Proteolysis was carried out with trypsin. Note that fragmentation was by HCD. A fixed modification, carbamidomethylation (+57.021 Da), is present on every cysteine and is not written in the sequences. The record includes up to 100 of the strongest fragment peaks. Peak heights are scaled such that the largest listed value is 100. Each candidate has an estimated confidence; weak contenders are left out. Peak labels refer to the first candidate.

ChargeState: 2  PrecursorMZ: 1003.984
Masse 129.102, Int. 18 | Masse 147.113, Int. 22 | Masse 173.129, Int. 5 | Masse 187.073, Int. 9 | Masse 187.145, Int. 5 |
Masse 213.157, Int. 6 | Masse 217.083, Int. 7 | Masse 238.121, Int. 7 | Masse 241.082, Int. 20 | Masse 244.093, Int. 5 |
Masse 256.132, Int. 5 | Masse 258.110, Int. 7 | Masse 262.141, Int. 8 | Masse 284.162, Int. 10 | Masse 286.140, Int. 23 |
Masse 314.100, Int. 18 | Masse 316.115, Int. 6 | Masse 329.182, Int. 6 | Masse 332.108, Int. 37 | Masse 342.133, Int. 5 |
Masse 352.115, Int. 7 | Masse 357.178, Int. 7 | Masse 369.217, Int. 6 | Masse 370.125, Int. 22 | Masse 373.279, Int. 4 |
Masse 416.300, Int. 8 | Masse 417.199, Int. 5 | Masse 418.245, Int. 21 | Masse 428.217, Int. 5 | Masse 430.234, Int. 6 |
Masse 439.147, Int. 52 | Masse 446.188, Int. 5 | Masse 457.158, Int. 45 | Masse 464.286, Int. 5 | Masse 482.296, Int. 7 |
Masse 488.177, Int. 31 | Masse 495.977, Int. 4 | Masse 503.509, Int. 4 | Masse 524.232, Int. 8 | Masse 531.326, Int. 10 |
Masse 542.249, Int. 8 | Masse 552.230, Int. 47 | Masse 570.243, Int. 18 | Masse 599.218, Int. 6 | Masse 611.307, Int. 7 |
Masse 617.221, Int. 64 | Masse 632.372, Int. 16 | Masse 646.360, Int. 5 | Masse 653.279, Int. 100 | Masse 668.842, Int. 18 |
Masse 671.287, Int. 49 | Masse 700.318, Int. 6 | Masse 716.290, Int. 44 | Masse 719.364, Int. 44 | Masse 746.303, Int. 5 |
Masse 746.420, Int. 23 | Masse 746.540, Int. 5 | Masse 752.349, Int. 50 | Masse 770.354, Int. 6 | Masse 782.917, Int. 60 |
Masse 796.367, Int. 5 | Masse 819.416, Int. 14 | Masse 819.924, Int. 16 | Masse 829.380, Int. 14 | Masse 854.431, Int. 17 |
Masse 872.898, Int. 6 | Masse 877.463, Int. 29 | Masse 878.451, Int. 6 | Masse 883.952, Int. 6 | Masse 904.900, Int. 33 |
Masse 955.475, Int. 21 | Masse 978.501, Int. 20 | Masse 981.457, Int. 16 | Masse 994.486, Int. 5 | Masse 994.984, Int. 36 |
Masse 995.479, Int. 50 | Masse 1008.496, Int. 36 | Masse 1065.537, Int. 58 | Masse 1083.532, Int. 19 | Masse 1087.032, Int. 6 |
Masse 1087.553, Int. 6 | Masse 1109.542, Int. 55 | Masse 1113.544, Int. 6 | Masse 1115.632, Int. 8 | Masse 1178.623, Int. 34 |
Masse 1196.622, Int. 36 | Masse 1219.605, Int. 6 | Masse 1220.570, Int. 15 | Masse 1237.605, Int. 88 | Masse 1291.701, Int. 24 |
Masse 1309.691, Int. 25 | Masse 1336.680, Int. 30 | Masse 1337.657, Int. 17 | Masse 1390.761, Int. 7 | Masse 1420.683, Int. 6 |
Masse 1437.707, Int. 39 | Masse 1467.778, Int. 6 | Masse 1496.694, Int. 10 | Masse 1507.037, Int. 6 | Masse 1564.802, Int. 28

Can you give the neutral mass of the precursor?
Evaluating 2 × (m/z − 1.00728) gives 2005.953 Da.

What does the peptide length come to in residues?
17 residues.

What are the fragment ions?
147.113 = y1 +K, 262.141 = y2 +D, 418.245 = y3 +R, 531.326 = y4 +L, 632.372 = y5 +T, 746.420 = y6 +N, 877.463 = y7 +M, 1008.496 = y8 +M, 1109.542 = y9 +T, 1237.605 = y10 +Q, 1336.680 = y11 +V, 668.842 = y11 2+, 1437.707 = y12 +T, 719.364 = y12 2+, 819.416 = y14 2+ +SI, 883.952 = y15 2+ +E, 241.082 = b2 +(-17.03)-QE, 370.125 = b3 +E, 457.158 = b4 +S, 570.243 = b5 +I, 671.287 = b6 +T, 770.354 = b7 +V, 129.102 = y1-H2O, 1219.605 = y10-H2O, 1220.570 = y10-NH3, 1420.683 = y12-NH3, 352.115 = b3-H2O, 439.147 = b4-H2O, 552.230 = b5-H2O, 653.279 = b6-H2O, 752.349 = b7-H2O, 981.457 = b9-H2O, 342.133 = a3, 542.249 = a5, 994.984 = prec-H2O 2+, 995.479 = prec-NH3 2+, 217.083 = int(ES), 329.182 = int(TVQ), 430.234 = int(TVQT), 819.924 = y14 2+ M+1

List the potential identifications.
(-17.03)-QEESITVQTMMNTLRDK, probability 99%

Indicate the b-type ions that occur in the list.
b2, b3, b4, b5, b6 and b7.

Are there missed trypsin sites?
Cleavage did not occur after R15; the total is 1.